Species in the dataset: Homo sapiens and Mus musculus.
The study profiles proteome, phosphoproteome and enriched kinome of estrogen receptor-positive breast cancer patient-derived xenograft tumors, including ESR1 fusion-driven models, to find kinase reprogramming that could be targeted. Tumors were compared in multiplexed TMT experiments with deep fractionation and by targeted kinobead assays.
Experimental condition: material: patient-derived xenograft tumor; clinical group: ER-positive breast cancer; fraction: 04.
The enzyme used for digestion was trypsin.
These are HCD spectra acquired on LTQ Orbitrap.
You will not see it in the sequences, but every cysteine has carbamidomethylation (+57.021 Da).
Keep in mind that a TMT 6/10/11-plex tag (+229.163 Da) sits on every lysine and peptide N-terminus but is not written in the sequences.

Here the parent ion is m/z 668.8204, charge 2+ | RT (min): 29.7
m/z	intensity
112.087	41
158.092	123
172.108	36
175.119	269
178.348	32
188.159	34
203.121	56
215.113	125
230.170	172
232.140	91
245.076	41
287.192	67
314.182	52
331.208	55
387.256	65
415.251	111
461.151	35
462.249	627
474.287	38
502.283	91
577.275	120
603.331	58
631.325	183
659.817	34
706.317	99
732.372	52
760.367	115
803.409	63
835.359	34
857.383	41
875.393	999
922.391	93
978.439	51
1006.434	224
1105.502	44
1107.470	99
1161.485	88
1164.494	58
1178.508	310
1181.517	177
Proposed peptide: GQSEEDMVGR - confident, 99%
Mods: only the fixed ones; Matched intensity: 81%; Bond coverage: 9 of 9; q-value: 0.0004; Stretches of unproven order: none
What each peak is:
- 875.393: b6
- 462.249: y4
- 175.119: y1
- 1006.434: b7
- 631.325: b4
- 230.170: cleaved tag
- 215.113: y2-NH3
- 158.092: y1-NH3
- 577.275: y5
- 760.367: b5
- 415.251: b2
- 706.317: y6
- 922.391: y8
- 232.140: y2
- 502.283: b3
- 287.192: b1
- 387.256: a2
- 603.331: a4
- 331.208: y3
- 314.182: y3-NH3
- 732.372: a5
- 978.439: a7
- 1105.502: b8
- 112.087: imm. R-NH3
- 857.383: b6-H2O
- 245.076: int ED
- 474.287: a3
- 461.151: int SEED
- 835.359: y7
- 659.817: precursor-H2O(2+)